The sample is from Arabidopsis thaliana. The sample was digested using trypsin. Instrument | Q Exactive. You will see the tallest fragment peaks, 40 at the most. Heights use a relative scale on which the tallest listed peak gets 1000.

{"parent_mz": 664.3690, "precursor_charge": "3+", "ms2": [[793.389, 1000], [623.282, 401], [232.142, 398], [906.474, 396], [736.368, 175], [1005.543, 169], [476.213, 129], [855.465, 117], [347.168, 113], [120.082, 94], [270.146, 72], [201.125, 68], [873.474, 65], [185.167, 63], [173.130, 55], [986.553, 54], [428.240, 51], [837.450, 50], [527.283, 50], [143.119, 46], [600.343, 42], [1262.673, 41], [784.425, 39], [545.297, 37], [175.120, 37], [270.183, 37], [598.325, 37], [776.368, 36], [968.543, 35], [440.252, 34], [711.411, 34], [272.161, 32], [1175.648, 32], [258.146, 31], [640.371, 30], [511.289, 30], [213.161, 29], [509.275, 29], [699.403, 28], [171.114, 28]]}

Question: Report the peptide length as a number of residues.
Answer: 20 residues.

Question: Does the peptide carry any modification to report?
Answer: None to report.

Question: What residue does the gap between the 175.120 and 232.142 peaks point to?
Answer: Measured gap 57.022 versus residue mass 57.021: a match to glycine (G).

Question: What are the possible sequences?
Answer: LSSVSALASGIVLGLFEDGR (99%)

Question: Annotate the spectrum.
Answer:
* 175.120 = y1
* 232.142 = y2
* 347.168 = y3
* 476.213 = y4
* 623.282 = y5
* 736.368 = y6
* 793.389 = y7
* 906.474 = y8
* 1005.543 = y9
* 1175.648 = y11
* 1262.673 = y12
* 201.125 = b2
* 545.297 = b6
* 873.474 = b10
* 986.553 = b11
* 776.368 = y7-17
* 270.146 = b3-18
* 527.283 = b6-18
* 640.371 = b7-18
* 711.411 = b8-18
* 855.465 = b10-18
* 968.543 = b11-18
* 173.130 = a2
* 143.119 = int. GI-28
* 171.114 = int. GI
* 185.167 = int. IV-28
* 213.161 = int. IV
* 258.146 = int. VSA
* 270.183 = int. GIV
* 272.161 = int. SAL
* 120.082 = imm F

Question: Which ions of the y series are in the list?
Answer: y1, y2, y3, y4, y5, y6, y7, y8, y9, y11 and y12.